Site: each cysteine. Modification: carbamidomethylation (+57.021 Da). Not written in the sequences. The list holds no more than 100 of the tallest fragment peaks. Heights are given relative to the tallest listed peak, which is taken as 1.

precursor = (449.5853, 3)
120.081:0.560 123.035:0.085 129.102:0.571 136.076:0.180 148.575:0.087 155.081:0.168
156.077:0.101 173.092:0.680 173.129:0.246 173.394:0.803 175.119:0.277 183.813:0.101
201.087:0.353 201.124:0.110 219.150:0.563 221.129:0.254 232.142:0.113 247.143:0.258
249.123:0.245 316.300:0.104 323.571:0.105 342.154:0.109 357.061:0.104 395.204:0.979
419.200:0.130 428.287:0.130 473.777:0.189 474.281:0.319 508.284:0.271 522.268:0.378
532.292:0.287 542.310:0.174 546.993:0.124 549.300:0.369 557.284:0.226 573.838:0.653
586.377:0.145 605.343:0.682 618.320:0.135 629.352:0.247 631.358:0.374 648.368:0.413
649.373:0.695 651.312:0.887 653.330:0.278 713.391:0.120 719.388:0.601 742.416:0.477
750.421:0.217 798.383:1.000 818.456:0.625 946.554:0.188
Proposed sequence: AESLKVNPLYGR (firm)
Modifications: none
Chemical formula: C60H99N17O18
Precursor mass error: -1.0 ppm
Explained intensity: 40%
Cleavages seen: 9 of 11
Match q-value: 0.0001
From protein: Foldase protein PrsA (prsA, A0A0D8FUV8)
Species: Ferrimicrobium acidiphilum
Stretches of unproven order: A1-E2, S3-L4
Ions assigned: 395.204 is y3, 605.343 is y5, 173.092 is a2, 573.838 is y10++, 818.456 is y7, 719.388 is y6, 742.416 is b7, 549.300 is b10-H2O++, 201.087 is b2, 175.119 is y1, 508.284 is y4, 629.352 is y11-H2O++, 473.777 is y8++, 946.554 is y8, 136.076 is imm. Y, 428.287 is int SLKV, 232.142 is y2

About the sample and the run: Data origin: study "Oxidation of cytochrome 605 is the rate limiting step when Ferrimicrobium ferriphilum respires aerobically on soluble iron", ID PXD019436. Species sampled: Ferrimicrobium acidiphilum DSM 19497. The sample: run type: fraction series; strain: DSM 19497; material: cells; fraction: basic reverse phase fraction 09. The protease here was trypsin. The fragmentation method was HCD, and the measurements were made on Orbitrap Fusion.